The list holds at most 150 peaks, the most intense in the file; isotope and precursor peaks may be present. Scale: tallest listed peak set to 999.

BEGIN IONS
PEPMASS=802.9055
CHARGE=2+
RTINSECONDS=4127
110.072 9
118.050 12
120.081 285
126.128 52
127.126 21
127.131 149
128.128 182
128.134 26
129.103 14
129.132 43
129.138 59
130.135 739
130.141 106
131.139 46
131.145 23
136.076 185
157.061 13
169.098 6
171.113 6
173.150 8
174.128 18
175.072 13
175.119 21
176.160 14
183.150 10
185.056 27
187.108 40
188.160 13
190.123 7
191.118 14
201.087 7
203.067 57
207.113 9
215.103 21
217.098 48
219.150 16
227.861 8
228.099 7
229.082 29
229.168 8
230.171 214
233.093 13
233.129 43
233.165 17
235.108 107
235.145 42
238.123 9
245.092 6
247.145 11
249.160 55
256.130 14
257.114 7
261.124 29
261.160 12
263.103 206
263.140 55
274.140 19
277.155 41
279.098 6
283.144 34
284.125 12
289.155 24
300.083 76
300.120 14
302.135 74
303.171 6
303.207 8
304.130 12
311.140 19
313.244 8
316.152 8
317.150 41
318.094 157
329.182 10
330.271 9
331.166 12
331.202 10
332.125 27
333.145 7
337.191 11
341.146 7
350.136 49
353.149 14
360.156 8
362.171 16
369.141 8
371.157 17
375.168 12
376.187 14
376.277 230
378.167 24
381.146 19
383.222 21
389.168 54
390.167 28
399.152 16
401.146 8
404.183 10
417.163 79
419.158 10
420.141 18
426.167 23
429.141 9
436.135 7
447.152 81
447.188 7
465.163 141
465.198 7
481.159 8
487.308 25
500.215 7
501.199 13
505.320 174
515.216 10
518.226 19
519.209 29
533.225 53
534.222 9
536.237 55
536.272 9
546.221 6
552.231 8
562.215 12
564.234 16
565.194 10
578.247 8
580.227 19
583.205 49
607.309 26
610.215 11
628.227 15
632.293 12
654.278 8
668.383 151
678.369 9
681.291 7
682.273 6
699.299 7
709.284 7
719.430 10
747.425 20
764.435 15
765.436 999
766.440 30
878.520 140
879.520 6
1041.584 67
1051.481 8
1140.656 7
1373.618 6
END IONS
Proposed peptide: FDSDVYLPYEK[+229.1629]
Match confidence: almost certain
PTMs: a TMT 6/10/11-plex tag on K11; Theoretical neutral mass: 1603.7973 Da; Share of listed intensity explained: 81%; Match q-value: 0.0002; From protein: Aconitate hydratase, mitochondrial (mAcon1, Q9VIE8); Neutral mass: 1603.796 Da; Residues the ladder does not order: F1-D2
Matched peaks: 120.081 = imm(F), 126.128 = reporter ion, 127.126 = reporter ion, 127.131 = reporter ion, 128.128 = reporter ion, 128.134 = reporter ion, 129.132 = reporter ion, 129.138 = reporter ion, 130.135 = reporter ion, 130.141 = reporter ion, 131.139 = reporter ion, 131.145 = reporter ion, 136.076 = imm(Y), 175.072 = DS-CO internal, 185.056 = DS-H2O internal, 187.108 = DV-CO internal, 203.067 = DS internal, 215.103 = DV internal, 230.171 = intact tag, 233.129 = PY-CO internal, 235.108 = a2, 235.145 = VY-CO internal, 245.092 = b2-H2O, 249.160 = YL-CO internal, 261.124 = PY internal, 263.103 = b2, 263.140 = VY internal, 277.155 = YL internal, 284.125 = SDV-H2O internal, 300.083 = DSD-H2O internal, 302.135 = SDV internal, 318.094 = DSD internal, 332.125 = b3-H2O, 350.136 = b3, 376.277 = y1, 378.167 = DVY internal, 390.167 = PYE internal, 417.163 = DSDV internal, 447.152 = b4-H2O, 465.163 = b4, 465.198 = SDVY internal, 487.308 = y2-H2O, 505.320 = y2, 536.237 = a5, 546.221 = b5-H2O, 564.234 = b5, 668.383 = y3, 709.284 = b6-H2O, 747.425 = y4-H2O, 765.436 = y4, 766.440 = y4+i, 878.520 = y5, 879.520 = y5+i, 1041.584 = y6, 1140.656 = y7

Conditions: Source organism: Drosophila melanogaster. Sample conditions: extract: iPOND streptavidin pull-down of EdU-labelled nascent chromatin; multiplexed conditions: EdU pulse and thymidine chase replicates. Protease for the digest: trypsin. Fragmentation was done with HCD.